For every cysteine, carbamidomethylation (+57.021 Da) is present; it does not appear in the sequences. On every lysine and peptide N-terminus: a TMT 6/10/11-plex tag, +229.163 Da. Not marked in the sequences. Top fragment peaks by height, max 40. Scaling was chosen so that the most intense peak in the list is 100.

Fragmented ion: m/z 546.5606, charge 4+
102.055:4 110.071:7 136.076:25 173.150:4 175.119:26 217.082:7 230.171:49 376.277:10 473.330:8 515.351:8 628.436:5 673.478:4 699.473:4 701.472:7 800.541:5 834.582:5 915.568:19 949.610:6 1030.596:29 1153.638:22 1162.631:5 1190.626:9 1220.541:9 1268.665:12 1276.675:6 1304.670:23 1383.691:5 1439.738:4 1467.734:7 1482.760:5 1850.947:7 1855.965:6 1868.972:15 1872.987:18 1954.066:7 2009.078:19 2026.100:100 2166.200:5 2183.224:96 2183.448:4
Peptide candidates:
1) NKVDDCNYAIKR (prob. 99%)
Modified residues: only the fixed ones
Chemical formula: C86[13C]12H162N23[15N]3O27S
Intensity explained: 61%
Bond coverage: 8 of 11
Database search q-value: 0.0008
Protein's organism: Homo sapiens
Neutral mass: 2182.213 Da
Residues the ladder does not order: N1-K2, A9-K11
Assignments:
102.055 4 unknown
110.071 7 unknown
136.076 25 imm Y
173.150 4 unknown
175.119 26 y1+
217.082 7 unknown
230.171 49 tag ion
376.277 10 unknown
473.330 8 unknown
515.351 8 y2-NH3+
628.436 5 y3-NH3+
673.478 4 a2+
699.473 4 y4-NH3+
701.472 7 b2+
800.541 5 b3+
834.582 5 unknown
915.568 19 b4+
949.610 6 unknown
1030.596 29 b5+
1153.638 22 y7+
1162.631 5 a6+
1190.626 9 b6+
1220.541 9 unknown
1268.665 12 y8+
1276.675 6 a7+
1304.670 23 b7+
1383.691 5 y9+
1439.738 4 a8+
1467.734 7 b8+
1482.760 5 y10+
1850.947 7 unknown
1855.965 6 unknown
1868.972 15 unknown
1872.987 18 unknown
1954.066 7 unknown
2009.078 19 unknown
2026.100 100 unknown
2166.200 5 unknown
2183.224 96 p+
2183.448 4 unknown

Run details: Biological source: Homo sapiens. The sample: strain: iPSC line with NKX2-1 GFP and SFTPC tdTomato reporters; material: iPSC-derived alveolar epithelial type 2 cells; genotype: doxycycline-inducible KRAS G12D in AAVS1; extract: whole proteome; tmt mix: doxycycline vs vehicle. Proteolysis: trypsin. Data were collected on Q Exactive HF-X. Fragments with a clear isotope pattern were recalculated as singly charged ions.